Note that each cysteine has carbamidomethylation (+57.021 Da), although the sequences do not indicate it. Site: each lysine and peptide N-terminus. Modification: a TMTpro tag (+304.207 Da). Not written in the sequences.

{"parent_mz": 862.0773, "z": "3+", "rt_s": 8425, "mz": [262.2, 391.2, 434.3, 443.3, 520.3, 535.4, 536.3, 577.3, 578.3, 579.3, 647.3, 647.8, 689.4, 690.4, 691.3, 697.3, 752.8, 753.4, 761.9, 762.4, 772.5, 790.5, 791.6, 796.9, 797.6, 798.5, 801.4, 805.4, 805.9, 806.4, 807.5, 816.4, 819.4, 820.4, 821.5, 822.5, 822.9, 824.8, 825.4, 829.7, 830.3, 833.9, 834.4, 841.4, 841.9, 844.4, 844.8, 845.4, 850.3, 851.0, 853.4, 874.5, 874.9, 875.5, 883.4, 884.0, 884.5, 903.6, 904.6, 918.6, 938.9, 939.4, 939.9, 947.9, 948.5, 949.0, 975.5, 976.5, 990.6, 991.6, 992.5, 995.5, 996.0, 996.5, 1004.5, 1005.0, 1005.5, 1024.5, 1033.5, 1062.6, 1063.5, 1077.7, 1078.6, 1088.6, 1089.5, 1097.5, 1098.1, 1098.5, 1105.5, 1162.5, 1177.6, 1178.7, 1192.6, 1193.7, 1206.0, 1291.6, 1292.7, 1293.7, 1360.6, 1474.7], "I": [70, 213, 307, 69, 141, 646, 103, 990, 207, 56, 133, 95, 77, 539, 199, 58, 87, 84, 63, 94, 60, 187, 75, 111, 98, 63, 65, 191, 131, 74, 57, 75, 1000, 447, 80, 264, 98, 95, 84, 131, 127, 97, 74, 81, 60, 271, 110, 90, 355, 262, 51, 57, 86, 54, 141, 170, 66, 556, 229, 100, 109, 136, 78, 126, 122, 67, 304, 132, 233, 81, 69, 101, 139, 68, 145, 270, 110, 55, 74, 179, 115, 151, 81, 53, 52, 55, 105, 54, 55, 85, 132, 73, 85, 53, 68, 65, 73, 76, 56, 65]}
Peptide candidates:
#1 ETPGTLSSDTNDSGVELGEESR, near certain, 99%
PTMs: only the fixed ones
Error: -0.3 ppm
Backbone bonds with an ion: 19 of 21
Taxon: Homo sapiens
Measured neutral mass: 2583.210 Da
Marked peaks:
mz,ion
262.2,y2
391.2,y3
520.3,y4
577.3,y5
690.4,y6
819.4,y7
918.6,y8
975.5,y9
1062.6,y10
1177.6,y11
1291.6,y12
841.4,y16^2+
434.3,b1
535.4,b2
689.4,b4
790.5,b5
903.6,b6
990.6,b7
1077.7,b8
1192.6,b9
1293.7,b10
761.9,b12^2+
805.4,b13^2+
833.9,b14^2+
883.4,b15^2+
947.9,b16^2+
1004.5,b17^2+
1097.5,b19^2+
801.4,y7-H2O
772.5,b5-H2O
874.5,b15-H2O^2+
1088.6,b19-H2O^2+
536.3,b2 isotope
578.3,y5 isotope
691.3,y6 isotope
791.6,b5 isotope
820.4,y7 isotope
904.6,b6 isotope
976.5,y9 isotope
991.6,b7 isotope
1063.5,y10 isotope
1078.6,b8 isotope
1178.7,y11 isotope
1193.7,b9 isotope

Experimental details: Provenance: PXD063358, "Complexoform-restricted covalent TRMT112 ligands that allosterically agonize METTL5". This sample is of Homo sapiens origin. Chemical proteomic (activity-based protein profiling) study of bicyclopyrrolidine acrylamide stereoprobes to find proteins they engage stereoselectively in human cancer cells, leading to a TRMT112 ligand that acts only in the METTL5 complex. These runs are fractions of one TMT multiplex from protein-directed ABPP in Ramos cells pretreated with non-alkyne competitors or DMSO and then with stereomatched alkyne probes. The sample: strain: Ramos; material: cells; extract: streptavidin enrichment of probe-labelled proteins (protein-directed ABPP); method: TMT multiplex, MS3, Orbitrap; multiplexed conditions: DMSO or competitors FWG-1A, FWG-1B, FWG-2A, FWG-2B (50 µM, 3 h) followed by alkyne probes FWG-3A, FWG-3B, FWG-4A, FWG-4B (10 µM, 1 h); fraction: 02. Protease for the digest: trypsin. Frag. method: CID. Fragment tolerance: 0.5 m/z.